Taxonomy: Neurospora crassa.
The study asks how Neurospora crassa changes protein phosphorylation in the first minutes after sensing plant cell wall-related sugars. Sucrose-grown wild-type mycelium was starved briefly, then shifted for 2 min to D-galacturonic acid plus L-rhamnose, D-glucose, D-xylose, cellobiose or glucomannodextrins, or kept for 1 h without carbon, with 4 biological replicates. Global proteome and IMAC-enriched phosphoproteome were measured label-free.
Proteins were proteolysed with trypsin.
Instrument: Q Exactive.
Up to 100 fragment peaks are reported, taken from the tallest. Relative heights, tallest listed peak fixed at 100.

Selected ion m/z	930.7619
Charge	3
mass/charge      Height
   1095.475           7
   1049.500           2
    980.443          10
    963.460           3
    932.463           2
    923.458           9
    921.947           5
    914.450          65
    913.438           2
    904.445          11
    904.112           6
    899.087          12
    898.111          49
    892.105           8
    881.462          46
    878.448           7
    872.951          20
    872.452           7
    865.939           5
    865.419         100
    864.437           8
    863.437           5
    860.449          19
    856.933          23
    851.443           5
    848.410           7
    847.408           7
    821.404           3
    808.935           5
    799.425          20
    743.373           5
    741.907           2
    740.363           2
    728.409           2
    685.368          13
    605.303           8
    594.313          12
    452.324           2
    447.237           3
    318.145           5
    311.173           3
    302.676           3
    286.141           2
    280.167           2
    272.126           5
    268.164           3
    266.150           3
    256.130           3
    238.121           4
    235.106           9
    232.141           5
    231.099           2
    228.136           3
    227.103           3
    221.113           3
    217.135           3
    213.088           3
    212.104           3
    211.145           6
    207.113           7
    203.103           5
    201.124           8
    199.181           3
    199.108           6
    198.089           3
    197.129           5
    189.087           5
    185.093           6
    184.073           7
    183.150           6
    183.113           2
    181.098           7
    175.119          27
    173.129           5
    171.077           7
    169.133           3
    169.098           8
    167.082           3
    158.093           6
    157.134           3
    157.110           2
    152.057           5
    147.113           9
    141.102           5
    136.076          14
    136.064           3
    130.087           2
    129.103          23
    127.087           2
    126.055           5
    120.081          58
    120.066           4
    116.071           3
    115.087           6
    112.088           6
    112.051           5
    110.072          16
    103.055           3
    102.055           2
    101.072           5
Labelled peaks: y1 +R (175.119), y2 +G (232.141), y5 +GSA (447.237), y7 +GT (605.303), y9 +PY (865.419), y10 +D (980.443), y11 +D (1095.475), b2 +FS (235.106), b7 (863.437), b10(2+) +PAR (594.313), b14(2+) (848.410), y1-H2O (157.110), y1-NH3 (158.093), y9-H2O (847.408), b3-H2O (318.145), b12-H3PO4(2+) (685.368), b13-H3PO4(2+) (741.907), b14-H3PO4(2+) (799.425), b15-H3PO4(2+) (856.933), b16-H3PO4(2+) (914.450), a2 (207.113), prec-H3PO4(3+) (898.111), internal PA-CO (141.102), internal PA (169.098), internal ST-H2O (171.077), internal DP-CO (185.093), internal ST (189.087), internal TE-CO (203.103), internal DP (213.088), internal TE (231.099), imm. E (102.055), imm. R-NH3 (112.088), imm. F (120.081), imm. Y (136.076)
Suggested sequence: FSTELERPARLS[Phospho]LDDDPYGTGSAGR
P(correct): 98%
Mods: phosphorylation on S12; Formula: C115H181N34O45P; Calculated monoisotopic mass: 2789.2658 Da; Matched intensity: 56%; Bond coverage: 10 of 24; Protein match: ubiquitinyl hydrolase 1 (NCU01180, Q1K856); Position in protein: 652-676; Species: Neurospora crassa; Observed mass: 2789.264 Da